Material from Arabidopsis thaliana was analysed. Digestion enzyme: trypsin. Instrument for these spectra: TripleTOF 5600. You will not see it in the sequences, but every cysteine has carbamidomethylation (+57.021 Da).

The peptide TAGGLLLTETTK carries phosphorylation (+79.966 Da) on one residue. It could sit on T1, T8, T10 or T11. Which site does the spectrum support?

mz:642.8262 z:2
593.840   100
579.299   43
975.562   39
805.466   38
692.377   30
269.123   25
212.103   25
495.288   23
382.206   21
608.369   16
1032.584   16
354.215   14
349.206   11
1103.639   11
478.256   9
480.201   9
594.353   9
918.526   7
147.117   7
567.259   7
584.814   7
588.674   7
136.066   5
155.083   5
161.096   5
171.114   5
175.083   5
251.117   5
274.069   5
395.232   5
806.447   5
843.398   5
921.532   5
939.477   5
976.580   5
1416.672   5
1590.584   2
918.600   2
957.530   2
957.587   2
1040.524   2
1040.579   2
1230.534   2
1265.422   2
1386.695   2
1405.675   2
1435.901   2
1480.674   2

The modification is assigned to T1: T(+79.97)AGGLLLTETTK. Compatible with y5 at 579.299, y7 at 805.466 and y9 at 975.562: T1. Not compatible: T8. The signal assigned to y5 at 579.299, y7 at 805.466 and y9 at 975.562 is compatible with T1 and not with T10. Fits T1, not T11: y5 at 579.299, y7 at 805.466 and y9 at 975.562.

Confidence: very high
Matched peaks: [(155.083, "b2-H3PO4"), (171.114, "int(GL)"), (212.103, "b3-H3PO4"), (269.123, "b4-H3PO4"), (349.206, "y3"), (382.206, "b5-H3PO4"), (478.256, "y4"), (495.288, "b6-H3PO4"), (579.299, "y5"), (593.840, "p-H3PO4^2"), (608.369, "b7-H3PO4"), (692.377, "y6"), (805.466, "y7"), (975.562, "y9"), (1032.584, "y10"), (1040.579, "b11-H3PO4"), (1103.639, "y11")]